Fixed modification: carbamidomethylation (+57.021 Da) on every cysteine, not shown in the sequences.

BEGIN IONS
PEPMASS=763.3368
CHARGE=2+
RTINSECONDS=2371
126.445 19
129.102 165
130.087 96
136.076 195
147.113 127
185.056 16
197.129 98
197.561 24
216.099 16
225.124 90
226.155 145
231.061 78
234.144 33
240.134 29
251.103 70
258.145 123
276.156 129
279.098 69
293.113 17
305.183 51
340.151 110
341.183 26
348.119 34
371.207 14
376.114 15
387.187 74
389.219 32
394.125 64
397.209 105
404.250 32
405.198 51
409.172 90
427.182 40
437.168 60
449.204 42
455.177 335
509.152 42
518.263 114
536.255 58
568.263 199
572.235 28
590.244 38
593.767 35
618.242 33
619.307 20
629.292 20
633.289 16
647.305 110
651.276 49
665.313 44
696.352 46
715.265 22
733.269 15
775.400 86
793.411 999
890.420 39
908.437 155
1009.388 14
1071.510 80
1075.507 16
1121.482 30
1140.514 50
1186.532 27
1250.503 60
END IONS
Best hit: [-17.0265]-QLDDYDPKYEEK - 99%
PTMs: cyclisation to pyroglutamate on the N-terminus
Calculated monoisotopic mass: 1524.6620 Da
Precursor error: -1.9 ppm
Matched intensity: 87%
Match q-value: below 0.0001
Order not shown by the fragments: Q1-L2
Peak identities: [(147.113, "y1"), (276.156, "y2"), (405.198, "y3"), (568.263, "y4"), (696.352, "y5"), (793.411, "y6"), (397.209, "y6(2+)"), (908.437, "y7"), (1071.510, "y8"), (536.255, "y8(2+)"), (1186.532, "y9"), (593.767, "y9(2+)"), (651.276, "y10(2+)"), (225.124, "b2"), (340.151, "b3"), (455.177, "b4"), (618.242, "b5"), (733.269, "b6"), (1121.482, "b9"), (129.102, "y1-H2O"), (130.087, "y1-NH3"), (258.145, "y2-H2O"), (387.187, "y3-H2O"), (775.400, "y6-H2O"), (890.420, "y7-H2O"), (437.168, "b4-H2O"), (715.265, "b6-H2O"), (197.129, "a2"), (427.182, "a4"), (590.244, "a5"), (226.155, "int(PK)"), (231.061, "int(DD)"), (251.103, "int(DY-CO)"), (279.098, "int(DY)"), (293.113, "int(YE)"), (341.183, "int(DPK)"), (389.219, "int(PKY)"), (394.125, "int(DDY)"), (509.152, "int(DDYD)"), (518.263, "int(PKYE)"), (647.305, "int(PKYEE)"), (136.076, "immonium Y")]

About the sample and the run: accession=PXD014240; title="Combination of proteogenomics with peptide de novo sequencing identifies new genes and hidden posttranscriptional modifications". The analysed material came from Sordaria macrospora. Recorded for this sample: strain: R19027 (wild type); genotype: wild type; genome: PRJNA391581; material: mycelium; time: 7 days; medium: BMM liquid medium; method: trypsin digestion, pH 8. Proteins were cut into peptides with trypsin.